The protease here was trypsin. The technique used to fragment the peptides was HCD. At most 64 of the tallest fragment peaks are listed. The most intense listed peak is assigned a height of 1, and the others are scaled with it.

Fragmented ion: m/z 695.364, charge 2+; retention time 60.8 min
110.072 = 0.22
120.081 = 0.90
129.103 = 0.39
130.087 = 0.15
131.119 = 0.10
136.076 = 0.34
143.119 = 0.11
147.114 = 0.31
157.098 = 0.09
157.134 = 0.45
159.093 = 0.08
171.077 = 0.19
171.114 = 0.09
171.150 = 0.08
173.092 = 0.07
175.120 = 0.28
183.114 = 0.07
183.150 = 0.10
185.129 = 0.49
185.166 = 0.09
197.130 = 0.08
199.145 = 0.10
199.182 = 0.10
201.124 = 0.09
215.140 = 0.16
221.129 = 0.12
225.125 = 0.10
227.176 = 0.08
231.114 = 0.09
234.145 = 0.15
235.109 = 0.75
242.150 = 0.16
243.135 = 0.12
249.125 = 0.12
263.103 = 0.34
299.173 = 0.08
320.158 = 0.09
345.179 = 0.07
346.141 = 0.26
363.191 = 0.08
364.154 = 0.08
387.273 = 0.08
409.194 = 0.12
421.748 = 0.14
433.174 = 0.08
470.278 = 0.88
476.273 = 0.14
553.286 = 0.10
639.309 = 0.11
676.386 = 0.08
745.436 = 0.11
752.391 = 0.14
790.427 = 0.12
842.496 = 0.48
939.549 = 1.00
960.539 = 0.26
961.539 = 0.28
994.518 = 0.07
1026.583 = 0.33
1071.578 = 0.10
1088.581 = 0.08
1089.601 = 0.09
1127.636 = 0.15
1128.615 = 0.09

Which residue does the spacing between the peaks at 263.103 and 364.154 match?
Observed 101.051, residue mass 101.048, matched to threonine (T).

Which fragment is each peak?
{"175.120": "y1", "387.273": "y3", "745.436": "y6", "842.496": "y7", "421.748": "y7++", "939.549": "y8", "470.278": "y8++", "1026.583": "y9", "1127.636": "y10", "263.103": "b2", "364.154": "b3", "346.141": "b3-H2O", "433.174": "b4-H2O", "235.109": "a2", "221.129": "FT-CO internal", "231.114": "FT-H2O internal", "249.125": "FT internal", "553.286": "PPNMI internal", "120.081": "Imm-F"}

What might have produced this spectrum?
DFTSPPNMIVIR - 0.99

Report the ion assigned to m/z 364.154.
mz=364.154; ion=b3; description=the first 3 residues (DFT), charge 1+